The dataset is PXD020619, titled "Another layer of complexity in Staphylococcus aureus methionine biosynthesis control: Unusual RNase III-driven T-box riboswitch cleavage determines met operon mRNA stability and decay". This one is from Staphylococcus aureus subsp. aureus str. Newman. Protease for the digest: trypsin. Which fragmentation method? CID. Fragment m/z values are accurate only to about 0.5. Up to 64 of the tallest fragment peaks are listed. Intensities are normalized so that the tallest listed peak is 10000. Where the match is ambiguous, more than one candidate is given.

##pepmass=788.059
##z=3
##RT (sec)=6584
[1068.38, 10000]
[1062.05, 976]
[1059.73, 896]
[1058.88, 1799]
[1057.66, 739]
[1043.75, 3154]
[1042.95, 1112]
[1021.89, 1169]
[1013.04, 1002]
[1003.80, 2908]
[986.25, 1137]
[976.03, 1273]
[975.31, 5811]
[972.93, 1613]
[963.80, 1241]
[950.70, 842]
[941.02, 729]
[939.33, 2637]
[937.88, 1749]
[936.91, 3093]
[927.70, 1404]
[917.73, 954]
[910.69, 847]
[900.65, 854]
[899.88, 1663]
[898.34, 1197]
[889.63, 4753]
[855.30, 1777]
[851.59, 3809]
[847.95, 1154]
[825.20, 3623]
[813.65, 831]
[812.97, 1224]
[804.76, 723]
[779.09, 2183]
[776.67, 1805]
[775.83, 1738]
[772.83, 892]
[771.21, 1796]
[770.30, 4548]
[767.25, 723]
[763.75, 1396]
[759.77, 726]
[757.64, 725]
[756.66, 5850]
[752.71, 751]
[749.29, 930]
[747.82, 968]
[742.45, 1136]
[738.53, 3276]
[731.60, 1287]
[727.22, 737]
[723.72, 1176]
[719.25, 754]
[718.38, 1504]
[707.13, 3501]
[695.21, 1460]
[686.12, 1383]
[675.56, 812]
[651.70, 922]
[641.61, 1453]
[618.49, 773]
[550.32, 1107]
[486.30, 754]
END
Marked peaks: 550.32 y(4), 738.53 y(6), 851.59 y(7), 950.70 y(8), 718.38 y(12)++, 825.20 y(14)++, 889.63 y(15)++, 939.33 y(16)++, 1003.80 y(17)++, 1068.38 y(18)++, 486.30 b(4), 927.70 b(8), 641.61 b(11)++, 707.13 b(12)++, 756.66 b(13)++, 812.97 b(14)++
Peptide: VQEEVEGRPEQMVISTMMLR
Posterior probability: 99%
Modifications: none; Elemental formula: C98H168N28O33S3; Calculated mass: 2361.1491 Da; Matched intensity: 42%; Bonds covered: 11 of 19; Residues the ladder does not order: V1-Q2, G7-R8, P9-Q11, S15-T16, M17-R20